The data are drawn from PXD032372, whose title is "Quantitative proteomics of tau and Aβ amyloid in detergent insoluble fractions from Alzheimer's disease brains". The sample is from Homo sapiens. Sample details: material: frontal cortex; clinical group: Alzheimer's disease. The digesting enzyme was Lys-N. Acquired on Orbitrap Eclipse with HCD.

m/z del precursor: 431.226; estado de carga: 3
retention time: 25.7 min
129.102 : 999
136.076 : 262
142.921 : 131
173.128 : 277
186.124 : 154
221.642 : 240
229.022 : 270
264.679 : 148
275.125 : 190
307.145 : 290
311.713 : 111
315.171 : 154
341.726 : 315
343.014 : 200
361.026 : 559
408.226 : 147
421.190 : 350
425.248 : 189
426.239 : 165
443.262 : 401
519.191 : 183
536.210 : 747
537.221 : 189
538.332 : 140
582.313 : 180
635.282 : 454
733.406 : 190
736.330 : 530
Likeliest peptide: KINSITVDNC[Carbamidomethyl]K
Probability: 0.99
Calculated monoisotopic mass: 1290.6602 Da | Protein's organism: Homo sapiens | Order taken from the database: K1-S4, C10-K11
Ions assigned:
129.10,y1-H2O
307.15,y2
421.19,y3
425.25,b4-H2O
426.24,b4-NH3
443.26,b4
519.19,y4-NH3
536.21,y4
538.33,b5-H2O
635.28,y5
736.33,y6